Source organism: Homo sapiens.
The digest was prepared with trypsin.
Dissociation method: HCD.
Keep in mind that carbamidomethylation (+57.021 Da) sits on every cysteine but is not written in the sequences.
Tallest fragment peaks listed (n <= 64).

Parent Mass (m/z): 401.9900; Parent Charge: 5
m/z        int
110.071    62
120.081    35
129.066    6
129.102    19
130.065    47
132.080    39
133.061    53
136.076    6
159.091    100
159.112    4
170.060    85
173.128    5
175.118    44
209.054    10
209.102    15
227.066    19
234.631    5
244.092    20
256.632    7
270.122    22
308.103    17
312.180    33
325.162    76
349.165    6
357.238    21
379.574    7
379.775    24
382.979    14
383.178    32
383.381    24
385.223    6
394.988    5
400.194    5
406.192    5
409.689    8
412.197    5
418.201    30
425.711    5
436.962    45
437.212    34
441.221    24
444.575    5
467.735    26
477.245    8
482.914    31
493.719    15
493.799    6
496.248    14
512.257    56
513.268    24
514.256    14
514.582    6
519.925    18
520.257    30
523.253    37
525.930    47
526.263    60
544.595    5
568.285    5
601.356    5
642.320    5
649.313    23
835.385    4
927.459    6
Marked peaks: 175.118 -> y1+ +R | 312.180 -> y2+ +H | 441.221 -> y3+ +E | 512.257 -> y4+ +A | 256.632 -> y4++ | 649.313 -> y5+ +H | 325.162 -> y5++ | 418.201 -> y6++ +W | 467.735 -> y7++ +V | 526.263 -> y12+++ | 244.092 -> b2+ +DQ | 409.689 -> y6-NH3++ | 523.253 -> y8-H2O++ | 227.066 -> b2-NH3+ | 209.102 -> int HA | 110.071 -> imm H | 159.091 -> imm W
Hits:
- DQWEDRIQ[Deamidated]VWHAEHR | fair, 80%
- DQWEDRIQVWHAEHR via the M+1 peak | speculative, 15%
Protein: Ezrin (EZR, P15311); Protein's organism: Homo sapiens